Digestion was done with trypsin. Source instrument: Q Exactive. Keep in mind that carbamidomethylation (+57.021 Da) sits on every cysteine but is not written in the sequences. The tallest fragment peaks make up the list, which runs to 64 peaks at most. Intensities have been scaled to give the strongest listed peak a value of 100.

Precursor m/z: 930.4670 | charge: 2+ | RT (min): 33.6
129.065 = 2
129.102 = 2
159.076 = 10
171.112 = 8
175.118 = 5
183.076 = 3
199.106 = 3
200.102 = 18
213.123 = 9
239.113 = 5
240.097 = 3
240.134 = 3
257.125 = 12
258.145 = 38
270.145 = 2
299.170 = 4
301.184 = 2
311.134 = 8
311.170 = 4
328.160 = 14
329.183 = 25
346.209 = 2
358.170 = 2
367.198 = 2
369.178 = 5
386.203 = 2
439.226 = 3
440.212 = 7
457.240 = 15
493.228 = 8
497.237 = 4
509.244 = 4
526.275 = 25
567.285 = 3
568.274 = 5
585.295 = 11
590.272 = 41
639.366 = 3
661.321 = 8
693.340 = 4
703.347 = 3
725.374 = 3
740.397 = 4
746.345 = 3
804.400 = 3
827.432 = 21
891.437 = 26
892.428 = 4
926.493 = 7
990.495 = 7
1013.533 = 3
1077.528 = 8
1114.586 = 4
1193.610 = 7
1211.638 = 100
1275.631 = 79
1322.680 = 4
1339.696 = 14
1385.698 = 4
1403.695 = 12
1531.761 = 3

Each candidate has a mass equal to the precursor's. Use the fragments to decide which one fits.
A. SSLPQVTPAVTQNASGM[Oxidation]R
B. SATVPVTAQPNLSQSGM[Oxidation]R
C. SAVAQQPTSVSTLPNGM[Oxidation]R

C, namely SAVAQQPTSVSTLPNGM[Oxidation]R. Matching the b and y ions to the spectrum gives 1 for A, 2 for B and 16 for C.

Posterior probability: 0.95
Assignments: 1211.64 y12-CH4SO, 1275.63 y12, 590.27 y5, 258.15 b3, 891.44 y8, 329.18 b4, 526.28 y5-CH4SO, 827.43 y8-CH4SO, 200.10 int(AQ), 457.24 b5, 328.16 int(AQQ), 1339.70 y13-CH4SO, 1403.70 y13, 257.13 int(QQ), 585.30 b6, 159.08 b2, 171.11 int(AV), 493.23 y4, 1077.53 y10, 440.21 b5-NH3, 990.50 y9, 175.12 y1, 568.27 b6-NH3, 311.17 b4-H2O, 693.34 y13-H2O^2, 1114.59 y11-CH4SO, 1385.70 y13-H2O, 299.17 int(VAQ), 567.29 b6-H2O, 1531.76 y14, 199.11 int(PT), 1013.53 y10-CH4SO, 804.40 y7, 240.13 b3-H2O, 439.23 b5-H2O, 703.35 y6, 301.18 a4